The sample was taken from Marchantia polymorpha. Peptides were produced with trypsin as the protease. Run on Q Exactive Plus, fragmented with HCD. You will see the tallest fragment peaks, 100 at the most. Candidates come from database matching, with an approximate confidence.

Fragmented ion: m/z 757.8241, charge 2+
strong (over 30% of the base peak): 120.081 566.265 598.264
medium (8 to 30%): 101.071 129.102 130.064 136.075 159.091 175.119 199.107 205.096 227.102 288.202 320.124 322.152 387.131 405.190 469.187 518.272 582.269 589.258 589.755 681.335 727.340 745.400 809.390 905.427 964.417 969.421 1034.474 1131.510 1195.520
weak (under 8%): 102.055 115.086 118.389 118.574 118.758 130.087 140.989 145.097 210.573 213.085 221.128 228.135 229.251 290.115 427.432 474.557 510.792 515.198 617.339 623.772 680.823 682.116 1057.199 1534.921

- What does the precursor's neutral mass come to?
  M = (m/z − 1.00728) × 2 = 1513.634 Da.

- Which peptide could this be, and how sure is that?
  FGDPEC[Carbamidomethyl]QVLM[Oxidation]M[Oxidation]R (prob. 0.99)

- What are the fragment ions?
  * 101.071 = Q immonium
* 102.055 = E immonium
* 120.081 = F immonium
* 175.119 = y1
* 199.107 = int. PE-28
* 205.096 = b2
* 213.085 = int. DP
* 227.102 = int. PE
* 228.135 = int. QV
* 320.124 = b3
* 322.152 = y2
* 387.131 = int. PEC[Carbamidomethyl]
* 405.190 = y3-64
* 469.187 = y3
* 518.272 = y4-64
* 566.265 = y9-64^2
* 582.269 = y4
* 589.258 = y9-18^2
* 589.755 = y9-17^2
* 598.264 = y9^2
* 617.339 = y5-64
* 681.335 = y5
* 727.340 = int. PEC[Carbamidomethyl]QVL
* 745.400 = y6-64
* 809.390 = y6
* 905.427 = y7-64
* 969.421 = y7
* 1034.474 = y8-64
* 1195.520 = y9

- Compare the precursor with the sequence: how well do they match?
  The computed m/z is 757.8255; the error is therefore -1.8 ppm.

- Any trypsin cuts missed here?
  None present.

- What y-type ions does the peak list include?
  y1, y2, y3, y4, y5, y6, y7 and y9.

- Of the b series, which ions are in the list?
  b2 and b3.